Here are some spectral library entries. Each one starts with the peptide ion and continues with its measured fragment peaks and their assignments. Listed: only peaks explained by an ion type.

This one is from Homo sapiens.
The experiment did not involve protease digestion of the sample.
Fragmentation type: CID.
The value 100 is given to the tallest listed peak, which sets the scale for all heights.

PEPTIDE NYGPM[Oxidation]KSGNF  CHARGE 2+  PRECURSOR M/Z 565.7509
  250.119 32 "a2"
  261.087 5 "b2-NH3"
  278.113 25 "b2"
  335.135 13 "b3"
  398.686 10 "y7(2+)"
  424.182 4 "y4"
  427.197 20 "y8(2+)"
  430.212 5 "internal GPM[Oxidation]K"
  474.698 11 "b9-NH3(2+)"
  483.211 19 "b9(2+)"
  508.730 23 "y9(2+)"
  533.751 4 "prec-CH4SO(2+)"
  579.223 6 "b5"
  707.320 6 "b6"
  796.367 34 "y7"
  836.363 6 "y8-NH3"
  851.372 6 "b8"
  853.388 100 "y8"
  948.388 5 "b9-NH3"
  965.415 4 "b9"
Probability correct: 99%

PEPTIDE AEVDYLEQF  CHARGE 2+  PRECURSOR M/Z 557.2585
  166.086 7 "y1"
  201.087 3 "b2"
  276.134 5 "y2-H2O"
  277.118 5 "y2-NH3"
  294.145 11 "y2"
  300.155 3 "b3"
  405.177 17 "y3-H2O"
  415.183 7 "b4"
  423.188 60 "y3"
  536.272 46 "y4"
  578.246 45 "b5"
  673.320 3 "b6-H2O"
  691.331 100 "b6"
  699.335 9 "y5"
  814.363 9 "y6"
  820.373 22 "b7"
  948.430 29 "b8"
Probability correct: 99%

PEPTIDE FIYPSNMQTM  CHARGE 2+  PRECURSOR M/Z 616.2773
  233.165 13 "a2"
  251.106 11 "y2"
  261.160 17 "b2"
  424.223 64 "b3"
  510.204 8 "y4"
  722.352 13 "b6"
  790.323 31 "y7-H2O"
  808.333 100 "y7"
  853.393 9 "b7"
  953.390 30 "y8-H2O"
  981.450 24 "b8"
  1082.497 16 "b9"
Probability correct: 99%

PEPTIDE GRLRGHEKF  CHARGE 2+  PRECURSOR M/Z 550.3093
  294.181 3 "y2"
  330.688 3 "b6-NH3(2+)"
  339.201 10 "b6(2+)"
  395.209 5 "b7-NH3(2+)"
  403.723 18 "b7(2+)"
  458.765 7 "b8-H2O(2+)"
  459.257 26 "b8-NH3(2+)"
  467.770 100 "b8(2+)"
  483.315 5 "b4"
  617.305 5 "y5"
  660.370 9 "b6-NH3"
  677.395 2 "b6"
  789.412 12 "b7-NH3"
  886.489 5 "y7"
Probability correct: 99%

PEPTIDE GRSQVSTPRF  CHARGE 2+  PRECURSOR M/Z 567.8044
  402.214 36 "y3-NH3"
  419.241 34 "y3"
  485.267 100 "b9(2+)"
  528.291 30 "b5"
  607.321 64 "y5"
  615.321 32 "b6"
  688.374 24 "y6-H2O"
  698.359 23 "b7-H2O"
  706.389 47 "y6"
  716.368 78 "b7"
  903.463 22 "y8-H2O"
  921.478 67 "y8"
Probability correct: 99%